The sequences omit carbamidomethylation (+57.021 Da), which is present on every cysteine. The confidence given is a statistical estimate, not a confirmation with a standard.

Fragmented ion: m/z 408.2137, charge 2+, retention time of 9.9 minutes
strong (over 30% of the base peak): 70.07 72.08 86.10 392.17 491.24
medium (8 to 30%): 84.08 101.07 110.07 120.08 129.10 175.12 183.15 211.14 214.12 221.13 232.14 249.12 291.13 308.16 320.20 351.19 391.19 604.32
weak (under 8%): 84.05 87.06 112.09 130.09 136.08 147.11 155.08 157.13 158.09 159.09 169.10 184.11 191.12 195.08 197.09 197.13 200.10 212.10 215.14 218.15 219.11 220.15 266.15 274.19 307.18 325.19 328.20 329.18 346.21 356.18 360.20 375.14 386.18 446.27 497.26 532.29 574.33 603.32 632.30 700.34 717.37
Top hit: NPLVCGR
Certainty: very high, 99%
Molecular formula: C33H58N12O10S; Mass error: +1.1 ppm; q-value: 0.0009; Protein match: Fibulin-2 (Fbln2, P37889); Location: 876-882; Measured neutral mass: 814.413 Da
Identified fragments: immonium P at 70.07, immonium V at 72.08, immonium L/I at 86.10, a1 at 87.06, immonium R-NH3 at 112.09, y1-NH3 at 158.09, y1 at 175.12, PL-CO internal at 183.15, a2 at 184.11, b2-NH3 at 195.08, PL internal at 211.14, b2 at 212.10, y2 at 232.14, b3-H2O at 307.18, b3-NH3 at 308.16, b3 at 325.19, y6 2+ at 351.19, y3-NH3 at 375.14, y3 at 392.17, y4 at 491.24, y5 at 604.32

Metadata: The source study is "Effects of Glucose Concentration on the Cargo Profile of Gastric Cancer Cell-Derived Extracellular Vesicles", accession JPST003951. The sample was prepared from Mus musculus. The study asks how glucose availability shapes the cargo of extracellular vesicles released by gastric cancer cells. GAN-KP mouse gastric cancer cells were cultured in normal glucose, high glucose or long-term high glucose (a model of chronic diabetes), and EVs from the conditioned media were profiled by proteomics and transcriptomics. Sample details: strain: GAN-KP gastric cancer cells; material: extracellular vesicles from conditioned medium. The protein sample was treated with trypsin for digestion. Instrument = Q Exactive.